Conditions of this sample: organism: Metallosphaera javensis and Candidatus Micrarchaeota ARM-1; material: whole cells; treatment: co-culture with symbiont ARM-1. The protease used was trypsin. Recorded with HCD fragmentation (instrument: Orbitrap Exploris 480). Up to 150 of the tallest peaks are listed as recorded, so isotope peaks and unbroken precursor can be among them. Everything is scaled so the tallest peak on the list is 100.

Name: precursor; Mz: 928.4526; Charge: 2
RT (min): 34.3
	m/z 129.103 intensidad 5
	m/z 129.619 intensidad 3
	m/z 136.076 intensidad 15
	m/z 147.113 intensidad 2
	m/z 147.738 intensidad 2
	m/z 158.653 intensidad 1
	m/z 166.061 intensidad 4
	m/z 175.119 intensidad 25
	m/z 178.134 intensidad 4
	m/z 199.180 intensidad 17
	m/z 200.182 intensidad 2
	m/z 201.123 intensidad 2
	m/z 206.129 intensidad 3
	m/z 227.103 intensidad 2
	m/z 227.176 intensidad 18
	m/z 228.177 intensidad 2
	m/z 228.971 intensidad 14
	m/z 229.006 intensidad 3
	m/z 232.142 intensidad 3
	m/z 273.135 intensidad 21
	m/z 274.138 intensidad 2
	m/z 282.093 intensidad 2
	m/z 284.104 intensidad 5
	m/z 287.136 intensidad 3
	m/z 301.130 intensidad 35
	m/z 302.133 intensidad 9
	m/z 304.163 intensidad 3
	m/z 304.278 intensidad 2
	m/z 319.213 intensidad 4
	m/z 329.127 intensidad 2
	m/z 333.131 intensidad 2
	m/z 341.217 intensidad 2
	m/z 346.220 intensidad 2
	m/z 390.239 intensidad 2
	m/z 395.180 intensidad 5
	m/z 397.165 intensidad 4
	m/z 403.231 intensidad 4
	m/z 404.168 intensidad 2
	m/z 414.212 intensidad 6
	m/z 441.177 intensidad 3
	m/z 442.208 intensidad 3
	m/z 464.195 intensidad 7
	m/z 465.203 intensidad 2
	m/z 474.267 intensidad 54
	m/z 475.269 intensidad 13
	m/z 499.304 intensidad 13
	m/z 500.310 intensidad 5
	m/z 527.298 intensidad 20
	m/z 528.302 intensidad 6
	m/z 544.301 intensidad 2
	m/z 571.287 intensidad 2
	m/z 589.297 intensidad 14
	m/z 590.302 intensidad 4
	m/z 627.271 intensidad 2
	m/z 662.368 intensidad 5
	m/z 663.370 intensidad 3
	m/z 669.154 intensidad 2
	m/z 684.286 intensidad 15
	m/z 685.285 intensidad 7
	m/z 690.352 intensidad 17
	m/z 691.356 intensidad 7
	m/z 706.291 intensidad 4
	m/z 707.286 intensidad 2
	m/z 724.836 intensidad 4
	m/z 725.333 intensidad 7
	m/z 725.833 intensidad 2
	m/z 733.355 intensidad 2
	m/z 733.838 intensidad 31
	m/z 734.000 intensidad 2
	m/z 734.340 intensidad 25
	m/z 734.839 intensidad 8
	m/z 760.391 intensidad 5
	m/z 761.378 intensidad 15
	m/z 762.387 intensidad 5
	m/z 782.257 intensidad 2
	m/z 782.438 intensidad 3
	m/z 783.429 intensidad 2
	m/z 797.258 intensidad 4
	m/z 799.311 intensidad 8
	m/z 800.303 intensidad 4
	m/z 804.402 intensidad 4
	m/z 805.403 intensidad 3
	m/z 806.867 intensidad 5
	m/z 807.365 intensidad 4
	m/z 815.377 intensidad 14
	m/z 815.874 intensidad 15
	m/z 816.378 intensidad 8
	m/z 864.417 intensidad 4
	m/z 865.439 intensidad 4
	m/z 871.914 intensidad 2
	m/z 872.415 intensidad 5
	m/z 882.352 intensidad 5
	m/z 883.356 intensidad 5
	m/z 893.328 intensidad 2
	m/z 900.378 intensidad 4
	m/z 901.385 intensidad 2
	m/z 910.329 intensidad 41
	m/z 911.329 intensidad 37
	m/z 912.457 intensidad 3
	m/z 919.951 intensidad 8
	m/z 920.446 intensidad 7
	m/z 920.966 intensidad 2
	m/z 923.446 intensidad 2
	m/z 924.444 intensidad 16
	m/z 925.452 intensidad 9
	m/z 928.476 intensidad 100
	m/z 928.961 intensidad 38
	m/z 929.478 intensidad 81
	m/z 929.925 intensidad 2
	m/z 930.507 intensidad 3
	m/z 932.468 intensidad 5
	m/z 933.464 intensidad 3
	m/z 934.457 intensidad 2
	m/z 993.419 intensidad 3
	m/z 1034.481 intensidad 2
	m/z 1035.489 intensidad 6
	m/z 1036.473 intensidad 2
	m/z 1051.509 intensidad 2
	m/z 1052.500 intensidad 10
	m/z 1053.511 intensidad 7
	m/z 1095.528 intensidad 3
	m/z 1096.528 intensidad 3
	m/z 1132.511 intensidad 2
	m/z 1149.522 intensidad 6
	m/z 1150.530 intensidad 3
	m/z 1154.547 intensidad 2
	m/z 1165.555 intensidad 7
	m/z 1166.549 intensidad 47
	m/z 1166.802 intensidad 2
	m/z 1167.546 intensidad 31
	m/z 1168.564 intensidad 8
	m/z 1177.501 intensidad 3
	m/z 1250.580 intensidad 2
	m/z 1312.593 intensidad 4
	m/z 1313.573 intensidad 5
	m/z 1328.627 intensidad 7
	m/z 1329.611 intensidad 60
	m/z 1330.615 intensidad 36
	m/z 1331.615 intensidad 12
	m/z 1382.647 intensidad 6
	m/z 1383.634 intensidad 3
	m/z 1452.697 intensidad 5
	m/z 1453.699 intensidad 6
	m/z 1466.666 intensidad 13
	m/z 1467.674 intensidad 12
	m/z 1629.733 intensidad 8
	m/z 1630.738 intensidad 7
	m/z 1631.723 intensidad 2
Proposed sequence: LIYHYNQYATN[+0.9840]AVER - 99%
Mods: deamidation on N11 | Molecular formula: C84H122N22O26 | Theoretical neutral mass: 1854.8901 Da | Cleavages seen: 14 of 14 | Measured neutral mass: 1854.891 Da
Annotation:
136.076 → imm(Y)
175.119 → y1
199.180 → a2
200.182 → a2 13C
227.176 → b2
228.177 → b2 13C
273.135 → internal YH-CO
274.138 → internal YH-CO 13C
287.136 → y2-NH3
301.130 → internal YH
302.133 → internal YH 13C
304.163 → y2
390.239 → b3
403.231 → y3
414.212 → internal IYH
464.195 → internal YHY
474.267 → y4
475.269 → y4 13C
499.304 → a4
500.310 → a4 13C
527.298 → b4
528.302 → b4 13C
571.287 → y5-H2O
589.297 → y5
590.302 → y5 13C
662.368 → a5
663.370 → a5 13C
690.352 → b5
691.356 → b5 13C
724.836 → y12-H2O^2+
725.333 → y12-NH3^2+
725.833 → y12-NH3^2+ 13C
733.838 → y12^2+
734.340 → y12^2+ 13C
734.839 → y12^2+ 13C2
761.378 → y7
762.387 → y7 13C
804.402 → b6
805.403 → b6 13C
806.867 → y13-NH3^2+
807.365 → y13-NH3^2+ 13C
815.377 → y13^2+
815.874 → y13^2+ 13C
816.378 → y13^2+ 13C2
871.914 → y14^2+
872.415 → y14^2+ 13C
919.951 → precursor-NH3^2+
920.446 → precursor-NH3^2+ 13C
924.444 → y8
925.452 → y8 13C
932.468 → b7
933.464 → b7 13C
1034.481 → y9-H2O
1035.489 → y9-NH3
1052.500 → y9
1053.511 → y9 13C
1095.528 → b8
1096.528 → b8 13C
1149.522 → b9-NH3
1150.530 → b9-NH3 13C
1166.549 → b9
1167.546 → b9 13C
1250.580 → b10-NH3
1312.593 → y11-NH3
1329.611 → y11
1330.615 → y11 13C
1331.615 → y11 13C2
1382.647 → b11
1453.699 → b12
1466.666 → y12
1467.674 → y12 13C
1629.733 → y13
1630.738 → y13 13C